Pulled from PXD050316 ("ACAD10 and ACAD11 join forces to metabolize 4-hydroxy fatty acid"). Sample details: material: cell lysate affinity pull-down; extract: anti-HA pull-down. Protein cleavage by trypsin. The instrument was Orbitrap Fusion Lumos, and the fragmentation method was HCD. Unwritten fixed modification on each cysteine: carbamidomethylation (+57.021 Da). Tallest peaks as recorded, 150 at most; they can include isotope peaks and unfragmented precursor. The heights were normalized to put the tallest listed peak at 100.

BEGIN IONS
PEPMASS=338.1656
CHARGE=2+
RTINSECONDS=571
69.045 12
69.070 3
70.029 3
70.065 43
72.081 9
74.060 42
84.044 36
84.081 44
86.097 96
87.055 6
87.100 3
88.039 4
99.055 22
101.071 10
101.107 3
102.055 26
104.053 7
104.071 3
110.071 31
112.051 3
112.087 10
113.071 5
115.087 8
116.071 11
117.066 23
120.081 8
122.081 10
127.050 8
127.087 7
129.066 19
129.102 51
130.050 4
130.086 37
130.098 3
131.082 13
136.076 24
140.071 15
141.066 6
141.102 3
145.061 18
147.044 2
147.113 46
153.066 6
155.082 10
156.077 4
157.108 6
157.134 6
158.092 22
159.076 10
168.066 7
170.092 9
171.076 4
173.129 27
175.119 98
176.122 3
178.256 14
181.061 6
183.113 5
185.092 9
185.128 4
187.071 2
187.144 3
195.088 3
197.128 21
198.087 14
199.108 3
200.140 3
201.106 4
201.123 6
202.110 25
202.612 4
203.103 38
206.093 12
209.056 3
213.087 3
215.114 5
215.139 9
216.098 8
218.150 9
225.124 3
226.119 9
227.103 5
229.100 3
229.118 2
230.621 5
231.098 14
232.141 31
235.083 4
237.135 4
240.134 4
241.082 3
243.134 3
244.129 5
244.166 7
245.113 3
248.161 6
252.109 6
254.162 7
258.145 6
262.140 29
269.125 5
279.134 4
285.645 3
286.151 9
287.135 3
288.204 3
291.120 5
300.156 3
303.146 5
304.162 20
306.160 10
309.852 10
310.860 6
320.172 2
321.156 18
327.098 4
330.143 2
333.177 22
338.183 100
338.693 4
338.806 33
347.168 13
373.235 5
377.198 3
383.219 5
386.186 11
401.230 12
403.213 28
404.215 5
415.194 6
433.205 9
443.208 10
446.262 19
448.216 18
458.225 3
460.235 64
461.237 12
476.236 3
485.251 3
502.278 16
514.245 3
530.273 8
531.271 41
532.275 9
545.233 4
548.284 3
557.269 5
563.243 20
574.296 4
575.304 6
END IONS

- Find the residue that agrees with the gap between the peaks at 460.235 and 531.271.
  A residue mass of 71.037, that of alanine (A), matches the observed gap of 71.036.

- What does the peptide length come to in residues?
  Residues: 7.

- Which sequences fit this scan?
  GSAGPMR [highly likely]

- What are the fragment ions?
  70.065 [imm P]; 104.053 [imm M]; 112.087 [imm R-NH3]; 117.066 [a2]; 127.050 [b2-H2O]; 145.061 [b2]; 157.108 [y1-H2O]; 158.092 [y1-NH3]; 175.119 [y1]; 176.122 [y1 M+1]; 198.087 [b3-H2O]; 216.098 [b3]; 226.119 [internal-AGP]; 230.621 [y4²⁺]; 306.160 [y2]; 386.186 [y3-NH3]; 403.213 [y3]; 404.215 [y3 M+1]; 443.208 [y4-NH3]; 460.235 [y4]; 461.237 [y4 M+1]; 514.245 [y5-NH3]; 531.271 [y5]; 532.275 [y5 M+1]

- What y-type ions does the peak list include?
  y1, y2, y3, y4 and y5.

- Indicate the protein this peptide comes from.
  RNA-binding protein 39 (RBM39, Q14498), residues 245 to 251.

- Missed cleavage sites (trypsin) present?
  Missed cleavages: none.

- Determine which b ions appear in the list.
  b2 and b3.